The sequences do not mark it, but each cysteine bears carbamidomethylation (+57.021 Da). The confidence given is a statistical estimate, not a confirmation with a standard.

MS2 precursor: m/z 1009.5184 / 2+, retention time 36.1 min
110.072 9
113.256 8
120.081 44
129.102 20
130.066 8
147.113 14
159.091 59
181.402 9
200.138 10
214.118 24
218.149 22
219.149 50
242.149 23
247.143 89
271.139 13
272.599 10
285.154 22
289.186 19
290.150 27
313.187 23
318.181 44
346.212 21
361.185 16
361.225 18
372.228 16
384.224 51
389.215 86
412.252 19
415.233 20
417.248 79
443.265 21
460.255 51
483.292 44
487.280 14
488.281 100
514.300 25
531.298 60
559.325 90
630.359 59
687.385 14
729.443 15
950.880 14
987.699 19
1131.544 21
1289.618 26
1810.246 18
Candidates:
#1 FVVAAAAVSADAGGGSAQAGAAAK (99%)
Monoisotopic mass: 2017.0229 Da | Mass error: -0.3 ppm | Bond coverage: 12 of 23 | Order not fixed by the main ion series: F1-V2, S9-A10, D11-S16, A17-A21
Annotation: 147.113 y1+ +K | 218.149 y2+ +A | 289.186 y3+ +A | 687.385 y8+ | 1131.544 y14+ | 1289.618 y16+ +SA | 247.143 b2+ +FV | 346.212 b3+ +V | 417.248 b4+ +A | 488.281 b5+ +A | 559.325 b6+ +A | 630.359 b7+ +A | 729.443 b8+ +V | 129.102 y1-H2O+ | 200.138 y2-H2O+ | 219.149 a2+ | 214.118 internal-AAA | 242.149 internal-VAA | 271.139 internal-AQA | 285.154 internal-AAAA | 313.187 internal-VAAA | 120.081 immonium F

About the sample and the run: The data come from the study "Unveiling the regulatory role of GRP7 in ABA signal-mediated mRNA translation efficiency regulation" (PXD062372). Sample source (organism): Arabidopsis thaliana. Sample conditions: material: seedlings, 3 days old; strain: Col-0; genotype: pACTIN2::FLAG-eL18y transgenic; extract: anti-FLAG immunoprecipitate; method: in-gel digest, nanoLC-MS/MS Q Exactive. Proteins were cut into peptides with trypsin. Fragmentation: HCD.